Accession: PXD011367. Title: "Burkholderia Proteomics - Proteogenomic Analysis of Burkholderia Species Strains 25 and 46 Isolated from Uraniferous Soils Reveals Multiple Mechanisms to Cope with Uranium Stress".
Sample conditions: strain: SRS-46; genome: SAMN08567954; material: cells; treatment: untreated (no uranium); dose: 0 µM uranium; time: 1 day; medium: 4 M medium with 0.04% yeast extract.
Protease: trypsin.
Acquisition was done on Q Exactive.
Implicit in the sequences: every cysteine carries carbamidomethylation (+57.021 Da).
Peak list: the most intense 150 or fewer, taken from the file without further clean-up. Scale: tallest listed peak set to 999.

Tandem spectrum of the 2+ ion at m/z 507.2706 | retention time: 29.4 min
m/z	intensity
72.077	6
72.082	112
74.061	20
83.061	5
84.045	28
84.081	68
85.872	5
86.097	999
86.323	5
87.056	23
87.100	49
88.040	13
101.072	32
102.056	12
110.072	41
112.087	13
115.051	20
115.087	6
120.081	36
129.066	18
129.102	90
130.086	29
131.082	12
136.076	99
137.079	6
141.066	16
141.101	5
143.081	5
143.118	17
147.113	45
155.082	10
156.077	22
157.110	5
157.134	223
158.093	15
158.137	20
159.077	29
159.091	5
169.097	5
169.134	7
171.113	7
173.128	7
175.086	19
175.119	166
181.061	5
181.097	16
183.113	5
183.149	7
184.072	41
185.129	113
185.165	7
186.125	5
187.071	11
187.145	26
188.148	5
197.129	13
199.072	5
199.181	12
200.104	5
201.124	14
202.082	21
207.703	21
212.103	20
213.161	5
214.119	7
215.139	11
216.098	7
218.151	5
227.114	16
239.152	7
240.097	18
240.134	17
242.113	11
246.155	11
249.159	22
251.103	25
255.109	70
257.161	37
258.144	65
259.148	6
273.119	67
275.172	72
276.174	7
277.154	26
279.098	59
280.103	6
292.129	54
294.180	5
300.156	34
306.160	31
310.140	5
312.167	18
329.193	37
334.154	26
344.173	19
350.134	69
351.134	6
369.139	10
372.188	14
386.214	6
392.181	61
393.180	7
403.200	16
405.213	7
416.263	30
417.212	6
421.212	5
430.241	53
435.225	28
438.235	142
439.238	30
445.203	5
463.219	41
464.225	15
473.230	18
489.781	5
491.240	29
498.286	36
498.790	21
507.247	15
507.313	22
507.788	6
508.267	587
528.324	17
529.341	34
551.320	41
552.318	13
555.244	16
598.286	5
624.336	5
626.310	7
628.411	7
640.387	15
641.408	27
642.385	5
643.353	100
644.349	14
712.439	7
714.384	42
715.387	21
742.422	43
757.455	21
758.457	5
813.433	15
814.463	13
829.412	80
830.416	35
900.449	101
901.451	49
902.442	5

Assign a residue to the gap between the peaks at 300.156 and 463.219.
The peaks are 163.063 apart, matching tyrosine (Y) with residue mass 163.063.

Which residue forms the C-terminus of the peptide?
Lysine (K)

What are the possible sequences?
IADYIYQK
P(correct): 99%

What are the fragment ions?
147.11 → y1
275.17 → y2
438.24 → y3
551.32 → y4
714.38 → y5
829.41 → y6
900.45 → y7
185.13 → b2
300.16 → b3
463.22 → b4
129.10 → y1-H2O
130.09 → y1-NH3
257.16 → y2-H2O
258.14 → y2-NH3
421.21 → y3-NH3
157.13 → a2
435.23 → a4
159.08 → int(AD-CO)
187.07 → int(AD)
249.16 → int(YI-CO)
251.10 → int(DY-CO)
277.15 → int(YI)
279.10 → int(DY)
292.13 → int(YQ)
350.13 → int(ADY)
392.18 → int(DYI)
405.21 → int(IYQ)
555.24 → int(DYIY)
84.05 → imm(Q-NH3)
84.08 → imm(K-NH3)
86.10 → imm(L/I)
88.04 → imm(D)
101.07 → imm(Q)
136.08 → imm(Y)
87.10 → imm(L/I) isotope
137.08 → imm(Y) isotope
158.14 → a2 isotope
259.15 → y2-NH3 isotope
276.17 → y2 isotope
280.10 → int(DY) isotope
351.13 → int(ADY) isotope
439.24 → y3 isotope
464.23 → b4 isotope
552.32 → y4 isotope
715.39 → y5 isotope
830.42 → y6 isotope
901.45 → y7 isotope

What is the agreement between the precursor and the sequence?
+3.6 ppm, based on a calculated m/z of 507.2687.

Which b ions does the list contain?
b2, b3 and b4.

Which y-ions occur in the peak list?
y1, y2, y3, y4, y5, y6 and y7.